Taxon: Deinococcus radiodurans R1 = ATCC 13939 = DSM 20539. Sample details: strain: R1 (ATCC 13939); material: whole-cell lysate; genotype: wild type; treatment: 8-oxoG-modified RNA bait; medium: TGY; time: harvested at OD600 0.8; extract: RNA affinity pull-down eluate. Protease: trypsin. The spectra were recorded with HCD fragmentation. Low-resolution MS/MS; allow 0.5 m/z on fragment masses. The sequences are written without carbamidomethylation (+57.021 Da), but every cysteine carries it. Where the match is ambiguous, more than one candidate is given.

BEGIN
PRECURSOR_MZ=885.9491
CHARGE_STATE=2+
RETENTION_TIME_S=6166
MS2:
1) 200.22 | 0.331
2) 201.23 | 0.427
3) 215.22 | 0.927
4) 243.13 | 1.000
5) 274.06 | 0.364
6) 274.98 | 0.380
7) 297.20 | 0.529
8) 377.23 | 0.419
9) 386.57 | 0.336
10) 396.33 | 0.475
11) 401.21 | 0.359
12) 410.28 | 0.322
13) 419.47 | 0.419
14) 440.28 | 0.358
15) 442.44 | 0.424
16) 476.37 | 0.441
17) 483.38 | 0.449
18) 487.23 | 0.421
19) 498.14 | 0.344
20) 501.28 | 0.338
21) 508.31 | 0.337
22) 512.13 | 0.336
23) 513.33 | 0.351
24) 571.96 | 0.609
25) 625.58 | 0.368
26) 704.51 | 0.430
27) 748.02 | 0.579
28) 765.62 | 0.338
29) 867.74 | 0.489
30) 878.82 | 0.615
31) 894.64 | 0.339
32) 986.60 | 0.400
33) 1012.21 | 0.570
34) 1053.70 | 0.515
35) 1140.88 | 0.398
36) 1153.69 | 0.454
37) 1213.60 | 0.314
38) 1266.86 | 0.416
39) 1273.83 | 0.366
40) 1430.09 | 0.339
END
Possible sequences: {"ELVYNVFDLSDTTVR": "99%"}
Modifications: none; Precursor mass error: +0.0 ppm; Bond coverage: 7 of 14; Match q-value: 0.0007
Peak assignments:
215.22: a2
243.13: b2
274.06: y2
396.33: y7^2+
476.37: y4
1053.70: y9
1266.86: y11
1430.09: y12